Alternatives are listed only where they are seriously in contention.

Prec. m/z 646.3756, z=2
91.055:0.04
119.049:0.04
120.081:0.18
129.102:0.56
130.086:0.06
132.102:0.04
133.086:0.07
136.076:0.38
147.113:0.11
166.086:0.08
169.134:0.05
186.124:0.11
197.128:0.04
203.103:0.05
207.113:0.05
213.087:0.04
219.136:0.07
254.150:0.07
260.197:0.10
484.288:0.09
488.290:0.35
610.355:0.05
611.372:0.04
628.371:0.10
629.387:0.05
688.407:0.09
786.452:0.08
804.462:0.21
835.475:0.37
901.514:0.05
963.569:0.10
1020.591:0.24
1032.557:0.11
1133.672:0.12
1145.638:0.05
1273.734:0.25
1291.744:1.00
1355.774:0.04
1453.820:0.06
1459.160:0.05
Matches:
* GTLGKFTVPMLK 99%
PTMs: none; Formula: C60H102N14O15S; Calculated mass: 1290.7370 Da; Matched intensity: 72%; Backbone bonds with an ion: 9 of 11; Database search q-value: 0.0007; Organism: Homo sapiens
Ion assignments:
120.081: F immonium
129.102: y1-18
130.086: y1-17
147.113: y1
169.134: internal VP-28
186.124: internal GK
197.128: internal VP
254.150: b3-18
260.197: y2
488.290: y4
688.407: y6
786.452: b8-18
804.462: b8
835.475: y7
901.514: b9
963.569: y8
1020.591: y9
1032.557: b10
1133.672: y10
1145.638: b11
1291.744: prec

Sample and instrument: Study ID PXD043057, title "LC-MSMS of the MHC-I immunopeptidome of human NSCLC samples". The sample derives from Homo sapiens. Sample details: material: lung tumor tissue; clinical group: non-small cell lung carcinoma; extract: MHC class I immunoprecipitation (W6/32), eluted peptides. The peptides were not produced by a protease digestion step. Run on orbitrap.